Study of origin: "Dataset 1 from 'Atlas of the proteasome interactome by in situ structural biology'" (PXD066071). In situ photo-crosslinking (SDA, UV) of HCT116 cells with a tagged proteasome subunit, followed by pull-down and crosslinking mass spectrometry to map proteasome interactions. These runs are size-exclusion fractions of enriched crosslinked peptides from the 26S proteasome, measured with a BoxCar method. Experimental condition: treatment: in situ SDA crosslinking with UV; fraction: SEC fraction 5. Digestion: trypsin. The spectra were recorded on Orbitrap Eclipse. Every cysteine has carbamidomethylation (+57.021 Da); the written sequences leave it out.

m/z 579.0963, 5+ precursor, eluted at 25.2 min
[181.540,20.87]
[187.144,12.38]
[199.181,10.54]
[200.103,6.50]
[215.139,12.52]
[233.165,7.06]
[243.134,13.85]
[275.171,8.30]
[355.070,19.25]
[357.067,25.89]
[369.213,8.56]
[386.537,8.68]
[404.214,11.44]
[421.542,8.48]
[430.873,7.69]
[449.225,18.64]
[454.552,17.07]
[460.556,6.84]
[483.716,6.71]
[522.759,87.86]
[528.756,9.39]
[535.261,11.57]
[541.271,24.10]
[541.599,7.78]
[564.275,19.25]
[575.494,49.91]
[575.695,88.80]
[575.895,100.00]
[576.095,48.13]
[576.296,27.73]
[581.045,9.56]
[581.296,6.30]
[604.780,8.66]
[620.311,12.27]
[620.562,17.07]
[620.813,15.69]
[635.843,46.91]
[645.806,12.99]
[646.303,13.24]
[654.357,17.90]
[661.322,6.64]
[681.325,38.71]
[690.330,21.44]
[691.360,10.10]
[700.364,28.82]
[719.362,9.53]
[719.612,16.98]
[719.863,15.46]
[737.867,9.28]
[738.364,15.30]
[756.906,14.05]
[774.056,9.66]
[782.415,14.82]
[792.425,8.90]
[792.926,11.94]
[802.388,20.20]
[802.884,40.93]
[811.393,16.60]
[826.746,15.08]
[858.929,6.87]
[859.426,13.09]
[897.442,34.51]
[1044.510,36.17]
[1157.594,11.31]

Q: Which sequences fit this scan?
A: QATISAPHMHAYALELLFDQLHEGAK, 99%

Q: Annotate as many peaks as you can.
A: 575.895 -> prec-NH3⁵⁺ isotope, 575.695 -> prec-NH3⁵⁺, 522.759 -> y9²⁺, 575.494 -> prec-H2O⁵⁺, 576.095 -> prec-NH3⁵⁺ 2nd isotope, 635.843 -> y11²⁺, 802.884 -> b15-NH3²⁺, 681.325 -> b13-H2O²⁺, 1044.510 -> y9, 897.442 -> y8, 700.364 -> y12²⁺, 576.296 -> prec-NH3⁵⁺ 3rd isotope, 541.271 -> y5, 690.330 -> b13²⁺, 802.388 -> b15-H2O²⁺, 564.275 -> b11-H2O²⁺, 449.225 -> y8²⁺, 654.357 -> y6, 811.393 -> b15²⁺, 738.364 -> b14-NH3²⁺, 826.746 -> y22³⁺, 782.415 -> y7, 756.906 -> y13²⁺, 243.134 -> int. LE, 646.303 -> b12-NH3²⁺, 859.426 -> b16-NH3²⁺, 645.806 -> b12-H2O²⁺, 215.139 -> int. TI, 187.144 -> int. TI-CO, 792.926 -> y14²⁺ isotope, 404.214 -> y4, 1157.594 -> y10, 691.360 -> y12-H2O²⁺, 774.056 -> y20³⁺, 528.756 -> b10-H2O²⁺, 737.867 -> b14-H2O²⁺, 792.425 -> y14²⁺, 386.537 -> y10³⁺, 369.213 -> int. ISAP, 275.171 -> y3, 858.929 -> b16-H2O²⁺, 460.556 -> b13³⁺, 200.103 -> b2